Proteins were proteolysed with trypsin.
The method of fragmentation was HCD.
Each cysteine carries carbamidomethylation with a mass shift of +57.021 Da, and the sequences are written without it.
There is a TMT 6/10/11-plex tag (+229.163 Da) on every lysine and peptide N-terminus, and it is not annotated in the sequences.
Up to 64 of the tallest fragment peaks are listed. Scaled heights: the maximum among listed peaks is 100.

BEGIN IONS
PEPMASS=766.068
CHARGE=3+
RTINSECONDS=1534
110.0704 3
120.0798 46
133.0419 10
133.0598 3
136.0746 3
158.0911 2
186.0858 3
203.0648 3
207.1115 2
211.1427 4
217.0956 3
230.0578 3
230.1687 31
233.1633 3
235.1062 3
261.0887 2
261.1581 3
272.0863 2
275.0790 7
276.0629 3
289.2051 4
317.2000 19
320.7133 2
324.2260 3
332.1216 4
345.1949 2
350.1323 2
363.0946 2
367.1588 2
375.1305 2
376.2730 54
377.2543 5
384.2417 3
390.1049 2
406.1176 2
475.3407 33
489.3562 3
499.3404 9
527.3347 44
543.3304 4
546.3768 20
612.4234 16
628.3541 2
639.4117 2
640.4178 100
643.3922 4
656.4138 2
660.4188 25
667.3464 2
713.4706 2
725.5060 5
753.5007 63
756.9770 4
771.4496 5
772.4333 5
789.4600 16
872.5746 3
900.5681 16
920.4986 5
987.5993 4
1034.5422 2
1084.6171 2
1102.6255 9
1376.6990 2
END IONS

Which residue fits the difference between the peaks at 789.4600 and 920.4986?
A difference of 131.0386 is observed; it matches methionine (M), residue mass 131.0405.

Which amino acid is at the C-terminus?
That is lysine (K).

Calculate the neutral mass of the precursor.
2295.182 Da = 3 × (m/z − 1.00728).

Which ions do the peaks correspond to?
640.4178 [b4], 753.5007 [b5], 376.2730 [y1], 120.0798 [imm. F], 527.3347 [b3], 475.3407 [y2], 230.1687 [cleaved tag], 660.4188 [y4], 546.3768 [y3], 317.2000 [b1], 612.4234 [a4], 789.4600 [y5], 900.5681 [b6], 133.0419 [imm. C(cam)], 499.3404 [a3], 1102.6255 [b8], 275.0790 [int(CN)], 771.4496 [y5-H2O], 920.4986 [y6], 725.5060 [a5], 772.4333 [y5-NH3], 987.5993 [b7], 289.2051 [a1], 643.3922 [y4-NH3], 211.1427 [int(PL)], 332.1216 [int(FSD-H2O)], 235.1062 [int(FS)], 233.1633 [int(IF-CO)], 324.2260 [int(PLI)], 203.0648 [int(SD)], 276.0629 [int(DC)], 872.5746 [a6], 261.1581 [int(IF)], 186.0858 [int(NA)], 217.0956 [int(FS-H2O)], 363.0946 [int(SDC)], 350.1323 [int(FSD)], 158.0911 [int(NA-CO)], 390.1049 [int(DCN)], 1034.5422 [y7], 207.1115 [int(FS-CO)], 406.1176 [int(CNM)], 1376.6990 [b10], 1084.6171 [b8-H2O], 375.1305 [int(NME)], 261.0887 [int(ME)]

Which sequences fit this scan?
SPLIIFSDCNMENAVK 99%

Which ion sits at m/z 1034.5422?
For m/z 1034.5422, the assignment is y7: the last 7 residues (NMENAVK), charge 1+.

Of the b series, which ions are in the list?
b1, b3, b4, b5, b6, b7, b8 and b10.

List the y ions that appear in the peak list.
y1, y2, y3, y4, y5, y6 and y7.